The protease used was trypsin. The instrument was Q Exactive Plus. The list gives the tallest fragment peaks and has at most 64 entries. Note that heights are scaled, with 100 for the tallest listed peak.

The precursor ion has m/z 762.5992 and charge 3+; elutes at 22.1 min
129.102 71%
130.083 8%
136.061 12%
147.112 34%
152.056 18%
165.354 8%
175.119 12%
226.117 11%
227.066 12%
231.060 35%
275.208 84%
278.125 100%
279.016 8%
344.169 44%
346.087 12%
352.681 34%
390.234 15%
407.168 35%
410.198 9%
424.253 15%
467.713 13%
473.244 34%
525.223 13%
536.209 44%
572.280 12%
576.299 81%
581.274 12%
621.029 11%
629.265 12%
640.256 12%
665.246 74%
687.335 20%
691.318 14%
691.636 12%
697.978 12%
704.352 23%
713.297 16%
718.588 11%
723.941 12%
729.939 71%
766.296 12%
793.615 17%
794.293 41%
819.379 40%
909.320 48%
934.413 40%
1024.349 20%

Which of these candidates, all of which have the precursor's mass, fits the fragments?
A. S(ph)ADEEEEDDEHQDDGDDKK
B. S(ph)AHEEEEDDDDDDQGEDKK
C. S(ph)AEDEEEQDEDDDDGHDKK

B, i.e. S(ph)AHEEEEDDDDDDQGEDKK. The matched b and y ions number 3 for A, 12 for B and 3 for C.

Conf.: 99%
Peak annotations: 147.112: y1+, 275.208: y2+, 390.234: y3+, 576.299: y5+, 704.352: y6+, 352.681: y6++, 819.379: y7+, 410.198: y7++, 934.413: y8+, 467.713: y8++, 525.223: y9++, 640.256: y11++, 129.102: y1-H2O+, 687.335: y6-NH3+, 344.169: y6-NH3++, 278.125: b3-H3PO4+, 407.168: b4-H3PO4+, 536.209: b5-H3PO4+, 665.246: b6-H3PO4+, 794.293: b7-H3PO4+, 909.320: b8-H3PO4+, 1024.349: b9-H3PO4+, 729.939: precursor-H3PO4+++, 231.060: int(DD), 346.087: int(DDD)